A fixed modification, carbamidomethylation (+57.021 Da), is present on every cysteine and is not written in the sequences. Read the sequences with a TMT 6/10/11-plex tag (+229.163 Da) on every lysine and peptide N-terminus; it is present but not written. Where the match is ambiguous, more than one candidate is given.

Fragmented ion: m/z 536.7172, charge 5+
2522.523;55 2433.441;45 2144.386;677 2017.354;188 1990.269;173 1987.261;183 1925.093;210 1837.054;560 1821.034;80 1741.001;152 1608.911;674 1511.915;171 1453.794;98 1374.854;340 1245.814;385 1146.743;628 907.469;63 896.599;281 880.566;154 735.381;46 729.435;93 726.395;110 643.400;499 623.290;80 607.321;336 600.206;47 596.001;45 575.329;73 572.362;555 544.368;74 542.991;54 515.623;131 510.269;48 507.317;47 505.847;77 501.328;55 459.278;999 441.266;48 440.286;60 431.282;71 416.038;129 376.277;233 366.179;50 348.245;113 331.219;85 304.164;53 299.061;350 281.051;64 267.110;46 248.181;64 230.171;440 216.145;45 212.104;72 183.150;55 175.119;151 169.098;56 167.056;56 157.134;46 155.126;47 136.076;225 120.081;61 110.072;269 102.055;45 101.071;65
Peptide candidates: {"TQIALSPNNHEVHIYKK": 0.99}
Modifications: only the fixed ones; Formula: C113[13C]12H202N29[15N]3O32; Monoisotopic mass: 2678.5477 Da; Precursor error: +0.7 ppm; Explained intensity: 54%; Bonds covered: 11 of 16; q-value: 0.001; Taxon: Homo sapiens; Measured neutral mass: 2678.550 Da; Order not shown by the fragments: L5-S6, P7-N9, H13-I14, Y15-K16
Fragment assignments: y1 +K = 376.277, y3 +YK = 896.599, y5 +HI = 1146.743, y6 +V = 1245.814, y7 +E = 1374.854, y8 +H = 1511.915, y11 +PNN = 1837.054, b1 +T = 331.219, b2 +Q = 459.278, b3 +I = 572.362, b4 +A = 643.400, y3-NH3++ = 440.286, b2-H2O = 441.266, a2 = 431.282, a3 = 544.368, int. PN = 212.104, int. HE = 267.110, int. HEV = 366.179, immonium Q = 101.071, immonium E = 102.055, immonium H = 110.072, immonium Y = 136.076, cleaved tag = 230.171

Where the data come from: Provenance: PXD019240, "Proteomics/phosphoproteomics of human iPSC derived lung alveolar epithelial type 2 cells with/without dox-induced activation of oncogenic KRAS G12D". Sample source (organism): Homo sapiens. Sample details: strain: iPSC line with NKX2-1 GFP and SFTPC tdTomato reporters; material: iPSC-derived alveolar epithelial type 2 cells; genotype: doxycycline-inducible KRAS G12D in AAVS1; extract: whole proteome; tmt mix: doxycycline vs vehicle. Protein digestion was performed with trypsin. The experiment used Q Exactive HF-X as its mass spectrometer. Fragment m/z values are singly charged equivalents where a charge could be assigned, and as recorded otherwise.